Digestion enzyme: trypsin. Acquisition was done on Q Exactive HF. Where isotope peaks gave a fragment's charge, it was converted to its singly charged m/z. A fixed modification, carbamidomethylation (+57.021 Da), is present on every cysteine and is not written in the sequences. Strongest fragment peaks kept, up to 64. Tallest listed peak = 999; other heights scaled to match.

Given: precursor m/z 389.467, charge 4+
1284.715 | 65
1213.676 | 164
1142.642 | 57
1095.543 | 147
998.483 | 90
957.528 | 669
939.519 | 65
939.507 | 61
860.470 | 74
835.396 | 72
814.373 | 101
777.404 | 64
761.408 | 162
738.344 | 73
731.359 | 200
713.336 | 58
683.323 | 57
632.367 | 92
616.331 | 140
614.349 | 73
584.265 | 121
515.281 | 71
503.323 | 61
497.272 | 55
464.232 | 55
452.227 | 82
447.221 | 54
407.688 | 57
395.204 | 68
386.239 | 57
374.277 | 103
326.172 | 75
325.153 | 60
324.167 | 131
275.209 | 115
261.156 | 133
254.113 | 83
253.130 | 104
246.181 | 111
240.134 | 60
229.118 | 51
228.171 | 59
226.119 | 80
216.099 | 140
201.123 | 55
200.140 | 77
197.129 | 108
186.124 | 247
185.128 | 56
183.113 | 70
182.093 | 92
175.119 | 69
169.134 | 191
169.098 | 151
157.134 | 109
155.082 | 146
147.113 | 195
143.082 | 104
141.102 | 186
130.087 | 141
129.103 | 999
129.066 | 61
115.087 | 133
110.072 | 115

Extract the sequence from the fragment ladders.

Precursor m/z 389.467 at 4+ works out to 1553.839 Da neutral mass.

The y series is read from the C-terminus and starts from water plus a proton (19.018):
y1 147.113: +128.095 = K
y2 275.209: +128.096 = K
y3 374.277: +99.068 = V
y4 503.323: +129.046 = E
y5 632.367: +129.044 = E
y6 761.408: +129.041 = E
y7 860.470: +99.062 = V
y8 957.528: +97.058 = P
y10 1142.642: +185.114 = maybe G + K; order not shown
y11 1213.676: +71.034 = A
y12 1284.715: +71.039 = A
Gap between the last y ion and the whole peptide (MH+): 270.13 = maybe N + R; order not shown

Result: <270.13>AA<185.114>PVEEEVKK, incomplete where a mass is shown.

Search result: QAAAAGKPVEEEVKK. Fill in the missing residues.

Gap 270.13 -> QAA (270.133)
Gap 185.114 -> GK (185.116)
Its calculated mass is 1553.841 Da, and the precursor gives 1553.839.

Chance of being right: 0.99
Ion assignments:
- y(1) +K, 147.113
- y(2) +K, 275.209
- y(3) +V, 374.277
- y(4) +E, 503.323
- y(5) +E, 632.367
- y(6) +E, 761.408
- y(7) +V, 860.470
- y(8) +P, 957.528
- y(10) +GK, 1142.642
- y(11) +A, 1213.676
- y(12) +A, 1284.715
- y(1)-H2O, 129.103
- y(1)-NH3, 130.087
- y(5)-H2O, 614.349
- y(8)-H2O, 939.519
- b(2)-H2O, 182.093
- b(3)-H2O, 253.130
- b(3)-NH3, 254.113
- b(4)-H2O, 324.167
- b(4)-NH3, 325.153
- b(5)-H2O, 395.204
- b(6)-H2O, 452.227
- int PVE, 326.172
- int PVEEEV, 683.323